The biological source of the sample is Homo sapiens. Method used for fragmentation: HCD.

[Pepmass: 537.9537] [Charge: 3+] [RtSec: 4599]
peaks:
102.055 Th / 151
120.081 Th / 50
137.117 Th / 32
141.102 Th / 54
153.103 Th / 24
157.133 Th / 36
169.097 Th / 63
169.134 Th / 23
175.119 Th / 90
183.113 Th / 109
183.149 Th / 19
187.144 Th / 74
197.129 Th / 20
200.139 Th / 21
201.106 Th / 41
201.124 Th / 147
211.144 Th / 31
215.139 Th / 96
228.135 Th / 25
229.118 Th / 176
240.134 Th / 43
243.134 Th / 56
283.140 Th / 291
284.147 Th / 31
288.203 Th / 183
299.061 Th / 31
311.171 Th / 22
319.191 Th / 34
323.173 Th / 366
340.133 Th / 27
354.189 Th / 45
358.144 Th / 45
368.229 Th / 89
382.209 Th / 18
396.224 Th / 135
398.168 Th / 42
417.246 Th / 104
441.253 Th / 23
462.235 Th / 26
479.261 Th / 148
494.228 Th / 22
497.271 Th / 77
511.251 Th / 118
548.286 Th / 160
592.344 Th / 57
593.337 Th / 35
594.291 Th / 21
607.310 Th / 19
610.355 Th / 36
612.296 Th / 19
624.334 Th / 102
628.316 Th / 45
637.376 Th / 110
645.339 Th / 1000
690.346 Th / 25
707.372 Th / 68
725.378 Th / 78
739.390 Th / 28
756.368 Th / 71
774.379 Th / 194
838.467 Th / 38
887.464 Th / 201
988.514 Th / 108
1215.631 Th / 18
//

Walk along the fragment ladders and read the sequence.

The neutral mass is 1610.839 Da for the 3+ precursor at m/z 537.9537.

In the y series, reading runs from the C-terminus and begins at water plus a proton (19.018):
y1 175.119: +156.101 = R
y2 288.203: +113.084 = L/I
y3 417.246: +129.043 = E
y4 548.286: +131.040 = M
y5 645.339: +97.053 = P
y6 774.379: +129.040 = E
y7 887.464: +113.085 = L/I
y8 988.514: +101.050 = T
y10 1215.631: +227.117 = a gap consistent with L/I + N, or Q + V
From the final y ion to the whole peptide (MH+): 396.22 = an unresolved gap

b series | from N-terminus | start H+ (1.007):
b2 229.118: +228.111 = a gap consistent with D + L/I, or E + V, or M + P
b? 511.251: +282.133 = an unresolved gap
b? 624.334: +113.083 = L/I
b? 725.378: +101.044 = T
b? 838.467: +113.089 = L/I

Given the precursor mass, the b ion at 229.118 and the y ion at 1215.631 break bonds that are 168.10 apart: a gap consistent with A + P
Given the precursor mass, the b ion at 511.251 and the y ion at 1215.631 break bonds that are 114.03 apart: N

These singly charged ions give only part of the sequence: <gap 228.111><gap 168.10>NLTLEPMELR. Leu and Ile weigh the same, so both are written L.

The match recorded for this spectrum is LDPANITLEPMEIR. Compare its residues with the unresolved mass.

- LD: calculated 228.111, observed 228.111
- PA: calculated 168.090, observed 168.10
Total: 1610.834 Da calculated, 1610.839 Da from the precursor.

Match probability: 0.99
Fragment ions: 102.055 (immonium E), 141.102 (internal PA-CO), 169.097 (internal PA), 175.119 (y1), 187.144 (internal IT-CO), 197.129 (internal IT-H2O), 200.139 (internal NI-CO), 201.124 (a2), 215.139 (internal IT), 228.135 (internal NI), 229.118 (b2), 243.134 (internal LE), 283.140 (internal PAN), 288.203 (y2), 323.173 (y5++), 340.133 (internal EPM-H2O), 358.144 (internal EPM), 396.224 (internal PANI), 398.168 (internal DPAN), 417.246 (y3), 494.228 (b5-NH3), 497.271 (internal PANIT), 511.251 (b5), 548.286 (y4), 607.310 (b6-NH3), 610.355 (internal PANITL), 624.334 (b6), 628.316 (y5-NH3), 645.339 (y5), 707.372 (b7-H2O), 725.378 (b7), 756.368 (y6-H2O), 774.379 (y6), 838.467 (b8), 887.464 (y7), 988.514 (y8), 1215.631 (y10)